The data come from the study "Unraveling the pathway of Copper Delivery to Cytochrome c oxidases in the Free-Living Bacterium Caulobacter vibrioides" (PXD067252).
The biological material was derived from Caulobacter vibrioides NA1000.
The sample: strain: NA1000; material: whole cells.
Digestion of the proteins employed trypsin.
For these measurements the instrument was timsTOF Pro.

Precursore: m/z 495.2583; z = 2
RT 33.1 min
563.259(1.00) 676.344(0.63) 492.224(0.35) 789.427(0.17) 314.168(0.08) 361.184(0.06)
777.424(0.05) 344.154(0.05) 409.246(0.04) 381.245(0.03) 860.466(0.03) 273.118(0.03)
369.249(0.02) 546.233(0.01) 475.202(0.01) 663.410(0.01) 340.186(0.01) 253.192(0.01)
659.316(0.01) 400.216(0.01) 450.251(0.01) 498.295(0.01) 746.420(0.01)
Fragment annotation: y5 (563.259), y6 (676.344), y4 (492.224), y7 (789.427), b3 (314.168), y3 (361.184), y3-NH3 (344.154), b4-H2O (409.246), y8 (860.466), y2-NH3 (273.118), int. ALLA (369.249), y5-NH3 (546.233), y4-NH3 (475.202), y6-NH3 (659.316), b5 (498.295)
Rank 1: EALLAMADR [very high]
Formula: C41H72N12O14S
Error: +0.9 ppm
Share of listed intensity explained: 94%
Bond coverage: 6 of 8
Observed mass: 988.502 Da